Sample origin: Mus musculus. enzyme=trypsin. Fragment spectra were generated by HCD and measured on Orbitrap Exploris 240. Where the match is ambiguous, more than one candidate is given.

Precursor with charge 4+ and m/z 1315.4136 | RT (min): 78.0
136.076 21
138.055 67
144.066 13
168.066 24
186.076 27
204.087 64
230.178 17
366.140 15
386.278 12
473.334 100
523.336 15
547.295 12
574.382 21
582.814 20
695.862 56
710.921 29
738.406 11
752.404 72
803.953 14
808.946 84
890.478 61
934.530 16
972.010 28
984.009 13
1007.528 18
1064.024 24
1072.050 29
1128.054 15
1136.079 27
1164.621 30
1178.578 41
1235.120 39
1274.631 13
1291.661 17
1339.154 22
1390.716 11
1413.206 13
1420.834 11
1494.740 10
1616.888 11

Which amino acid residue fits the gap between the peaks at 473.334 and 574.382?
Spacing 101.048 -> threonine (T), residue mass 101.048.

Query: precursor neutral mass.
Take the m/z, subtract 1.00728, multiply what remains by 4, and you get 5257.625 Da.

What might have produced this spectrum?
[+229.1629]-RHPYFYAPELLYYAEQYNEILTQC[+57.0215]C[+57.0215]AEADK[+229.1629]ESC[+57.0215]LTPK[+229.1629] 0.99

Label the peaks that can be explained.
Imm-Y 136.076, y2 473.334, b2 523.336, b6^2+ 547.295, y3 574.382, b7^2+ 582.814, b9^2+ 695.862, y8^2+ 710.921, b10^2+ 752.404, y10^2+ 803.953, b11^2+ 808.946, b12^2+ 890.478, y6 934.530, b13^2+ 972.010, y13^2+ 984.009, b14^2+ 1007.528, y14^2+ 1064.024, b15^2+ 1072.050, y15^2+ 1128.054, b16^2+ 1136.079, b7 1164.621, y16^2+ 1178.578, y17^2+ 1235.120, b18^2+ 1274.631, y18^2+ 1291.661, b19^2+ 1339.154, b9 1390.716, y20^2+ 1413.206, y8 1420.834, y21^2+ 1494.740, b11 1616.888

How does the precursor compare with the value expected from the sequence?
The deviation from the calculated m/z of 1315.4025 is +8.5 ppm.

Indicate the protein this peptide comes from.
Albumin (Alb, P07724), residues 169 to 205.

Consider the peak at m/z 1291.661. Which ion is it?
m/z: 1291.661 | Ion: y18^2+ | Description: the last 18 residues (ILTQCCAEADKESCLTPK), charge 2+